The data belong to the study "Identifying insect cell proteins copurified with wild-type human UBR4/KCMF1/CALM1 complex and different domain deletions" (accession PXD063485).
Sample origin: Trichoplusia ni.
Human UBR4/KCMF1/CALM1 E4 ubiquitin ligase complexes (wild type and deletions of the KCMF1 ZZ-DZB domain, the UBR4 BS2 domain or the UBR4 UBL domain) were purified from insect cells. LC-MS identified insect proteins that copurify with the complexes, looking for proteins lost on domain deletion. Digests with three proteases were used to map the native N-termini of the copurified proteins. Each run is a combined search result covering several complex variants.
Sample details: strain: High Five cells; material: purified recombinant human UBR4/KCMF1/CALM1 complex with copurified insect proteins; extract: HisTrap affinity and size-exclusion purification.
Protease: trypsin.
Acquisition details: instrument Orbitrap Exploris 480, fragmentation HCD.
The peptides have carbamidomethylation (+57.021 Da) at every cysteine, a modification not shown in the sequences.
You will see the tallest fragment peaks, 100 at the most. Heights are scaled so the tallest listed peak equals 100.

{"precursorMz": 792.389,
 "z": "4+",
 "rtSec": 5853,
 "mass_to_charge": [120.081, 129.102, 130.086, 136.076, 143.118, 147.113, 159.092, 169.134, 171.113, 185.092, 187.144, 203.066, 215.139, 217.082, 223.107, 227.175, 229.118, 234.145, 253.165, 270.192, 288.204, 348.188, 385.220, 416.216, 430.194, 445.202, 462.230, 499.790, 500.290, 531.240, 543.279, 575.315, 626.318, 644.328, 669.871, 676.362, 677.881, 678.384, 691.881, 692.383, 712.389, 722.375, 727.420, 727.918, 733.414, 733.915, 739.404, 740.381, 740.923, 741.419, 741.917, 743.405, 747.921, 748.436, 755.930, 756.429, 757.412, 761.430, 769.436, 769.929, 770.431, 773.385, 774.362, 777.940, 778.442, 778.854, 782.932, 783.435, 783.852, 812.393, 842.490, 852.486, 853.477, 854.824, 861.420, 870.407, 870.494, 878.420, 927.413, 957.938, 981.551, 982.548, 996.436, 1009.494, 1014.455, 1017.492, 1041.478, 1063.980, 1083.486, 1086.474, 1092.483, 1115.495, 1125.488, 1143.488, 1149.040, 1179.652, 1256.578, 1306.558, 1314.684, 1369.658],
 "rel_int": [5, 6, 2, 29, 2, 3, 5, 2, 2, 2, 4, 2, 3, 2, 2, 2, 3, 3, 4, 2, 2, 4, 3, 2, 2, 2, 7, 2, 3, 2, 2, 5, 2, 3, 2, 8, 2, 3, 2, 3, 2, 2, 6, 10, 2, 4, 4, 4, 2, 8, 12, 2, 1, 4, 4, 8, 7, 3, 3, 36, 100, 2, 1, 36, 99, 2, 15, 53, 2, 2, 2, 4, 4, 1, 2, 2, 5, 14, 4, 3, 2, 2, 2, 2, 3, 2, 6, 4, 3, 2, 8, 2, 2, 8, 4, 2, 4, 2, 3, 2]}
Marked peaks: y(1)-18 at 129.102; y(1)-17 at 130.086; immonium Y at 136.076; y(1) at 147.113; a(2) at 187.144; b(2) at 215.139; y(4)-17^2 at 223.107; y(2) at 234.145; y(3) at 348.188; b(4) at 416.216; int. NSLD at 430.194; y(4)-17 at 445.202; y(4) at 462.230; y(5) at 575.315; b(6)-18 at 626.318; b(6) at 644.328; y(6) at 676.362; b(7)-18 at 739.404; b(7)-17 at 740.381; b(7) at 757.412; y(7)-18 at 773.385; y(7)-17 at 774.362; b(8)-18 at 852.486; b(8) at 870.494; y(8) at 878.420; y(17)^2 at 957.938; y(9) at 1041.478; y(19)^2 at 1063.980; y(20)-18^2 at 1083.486; y(20)^2 at 1092.483; y(21)^2 at 1149.040
Rank 1: LTNSLDLLIGPDSRADIDSEYSDTLNNSK, very strong
Modified residues: none
Chemical formula: C133H216N36O53
Intensity explained: 23%
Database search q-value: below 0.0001
From protein: Rho GTPase-activating protein 190 isoform X1 (LOC113498072, A0A7E5VZJ4)
Location: 1013-1041
Protein's organism: Trichoplusia ni
Order not shown by the fragments: L1-T2, N3-S4, L5-D6, P11-D12, S13-E20, S22-D23